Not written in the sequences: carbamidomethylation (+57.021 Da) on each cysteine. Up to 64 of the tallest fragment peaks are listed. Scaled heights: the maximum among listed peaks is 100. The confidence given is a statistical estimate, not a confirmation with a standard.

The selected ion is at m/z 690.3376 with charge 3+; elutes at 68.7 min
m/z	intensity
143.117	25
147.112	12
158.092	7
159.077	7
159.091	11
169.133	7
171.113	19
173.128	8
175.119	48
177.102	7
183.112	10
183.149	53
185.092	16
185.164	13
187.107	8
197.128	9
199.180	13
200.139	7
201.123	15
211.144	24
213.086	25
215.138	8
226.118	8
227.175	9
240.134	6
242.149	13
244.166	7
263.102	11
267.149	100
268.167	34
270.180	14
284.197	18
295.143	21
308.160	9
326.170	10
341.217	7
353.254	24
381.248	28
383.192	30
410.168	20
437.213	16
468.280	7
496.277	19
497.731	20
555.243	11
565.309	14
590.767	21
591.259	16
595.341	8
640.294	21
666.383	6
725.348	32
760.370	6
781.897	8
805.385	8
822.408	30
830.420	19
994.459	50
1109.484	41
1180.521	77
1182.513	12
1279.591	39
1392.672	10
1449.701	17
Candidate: FFDPLGLVADGDQEKFDR, firm, 99%
Mods: none; Chemical formula: C94H137N23O30; Monoisotopic mass: 2067.9902 Da; Matched intensity: 77%; Precursor neutral mass: 2067.991 Da; Cleavage: one end was not made by the enzyme; Order not shown by the fragments: G11-D12, Q13-E14, F16-D17
Peak annotations: 175.12 y1 | 437.21 y3 | 565.31 y4 | 822.41 y6 | 994.46 y8 | 497.73 y8^2 | 1109.48 y9 | 555.24 y9^2 | 1180.52 y10 | 590.77 y10^2 | 1279.59 y11 | 640.29 y11^2 | 1392.67 y12 | 1449.70 y13 | 725.35 y13^2 | 781.90 y14^2 | 830.42 y15^2 | 295.14 b2 | 410.17 b3 | 158.09 y1-NH3 | 805.39 y6-NH3 | 267.15 a2 | 143.12 int(LG-CO) | 171.11 int(LG) | 183.15 int(PL-CO) | 185.09 int(DP-CO) | 211.14 int(PL) | 213.09 int(DP) | 263.10 int(FD) | 268.17 int(PLG) | 270.18 int(GLV) | 284.20 int(LGL) | 326.17 int(DPL) | 341.22 int(GLVA) | 381.25 int(PLGL) | 383.19 int(DPLG)

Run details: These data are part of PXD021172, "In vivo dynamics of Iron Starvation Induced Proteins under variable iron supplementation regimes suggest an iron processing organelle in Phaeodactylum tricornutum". In terms of species, the sample is from Phaeodactylum tricornutum. Proteins were cut into peptides with trypsin. Acquisition instrument: Q Exactive Plus.